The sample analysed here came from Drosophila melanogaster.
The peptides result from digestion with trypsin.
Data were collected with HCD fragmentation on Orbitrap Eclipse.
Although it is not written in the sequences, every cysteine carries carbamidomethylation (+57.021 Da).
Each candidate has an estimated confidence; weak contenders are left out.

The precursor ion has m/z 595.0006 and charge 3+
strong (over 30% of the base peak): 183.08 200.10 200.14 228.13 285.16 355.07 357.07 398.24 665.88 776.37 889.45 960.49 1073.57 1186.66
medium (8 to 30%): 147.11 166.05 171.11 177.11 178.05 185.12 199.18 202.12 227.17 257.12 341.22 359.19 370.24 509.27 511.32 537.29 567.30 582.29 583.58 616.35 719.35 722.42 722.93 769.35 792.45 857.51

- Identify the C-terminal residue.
  It is lysine (K).

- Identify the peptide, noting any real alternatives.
  AQGINIIIALGHSGYQK
P(correct): 0.99

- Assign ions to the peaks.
  y(10) at 1073.57; y(9) at 960.49; y(7) at 776.37; y(11) at 1186.66; internal GIN at 285.16; b(2) at 200.10; y(8) at 889.45; internal GINI at 398.24; b(2)-NH3 at 183.08; internal IN at 228.13; internal IN-CO at 200.14; b(3) at 257.12; y(5) at 582.29; internal INI at 341.22; y(6) at 719.35; internal GI at 171.11; y(15) 2+ at 792.45; internal II-CO at 199.18; y(10) 2+ at 537.29; y(1) at 147.11; internal II at 227.17